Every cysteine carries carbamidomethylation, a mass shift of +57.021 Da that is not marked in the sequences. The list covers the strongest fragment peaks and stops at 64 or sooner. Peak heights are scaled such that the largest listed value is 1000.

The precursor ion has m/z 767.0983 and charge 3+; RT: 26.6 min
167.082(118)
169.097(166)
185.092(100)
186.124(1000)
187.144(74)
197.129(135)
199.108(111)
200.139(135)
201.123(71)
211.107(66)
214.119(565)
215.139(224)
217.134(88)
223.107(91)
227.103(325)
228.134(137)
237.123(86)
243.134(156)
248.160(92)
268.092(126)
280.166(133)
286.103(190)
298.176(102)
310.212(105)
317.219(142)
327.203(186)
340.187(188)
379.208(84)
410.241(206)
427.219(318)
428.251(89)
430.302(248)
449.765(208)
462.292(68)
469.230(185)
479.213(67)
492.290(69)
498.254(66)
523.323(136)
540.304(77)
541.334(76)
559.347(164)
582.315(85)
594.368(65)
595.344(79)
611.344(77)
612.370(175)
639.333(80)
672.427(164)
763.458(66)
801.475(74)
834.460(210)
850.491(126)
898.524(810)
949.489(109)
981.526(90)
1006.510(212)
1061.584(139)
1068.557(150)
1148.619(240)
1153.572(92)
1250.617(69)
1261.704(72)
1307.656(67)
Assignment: NVITLAPSLEISYPEIELGLK
Conf.: 99%
Mods: none | Calculated monoisotopic mass: 2298.2723 Da | Precursor mass error: +0.3 ppm | Explained intensity: 73% | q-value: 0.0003 | Stretches of unproven order: N1-V2, P7-E10, G19-K21
Peak assignments: 167.082 internal-PS-H2O, 169.097 internal-AP, 185.092 internal-PS, 186.124 a2, 187.144 internal-IT-CO, 197.129 internal-IT-H2O, 199.108 internal-PE-CO, 201.123 internal-SL, 214.119 b2, 215.139 internal-IT, 227.103 internal-PE, 243.134 internal-LE, 280.166 internal-PSL-H2O, 298.176 internal-PSL, 317.219 y3, 327.203 b3, 340.187 internal-PEI, 410.241 b4-H2O, 427.219 internal-PSLE, 428.251 b4, 430.302 y4, 449.765 y8^2+, 469.230 internal-PEIE, 523.323 b5-H2O, 540.304 internal-PSLEI, 541.334 b5, 559.347 y5, 582.315 internal-PEIEL, 595.344 b6-NH3, 612.370 b6, 639.333 internal-PEIELG, 672.427 y6, 801.475 y7, 898.524 y8, 1061.584 y9, 1148.619 y10, 1261.704 y11

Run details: Protease for the digest: trypsin. Spectra from Q Exactive, fragmentation method HCD.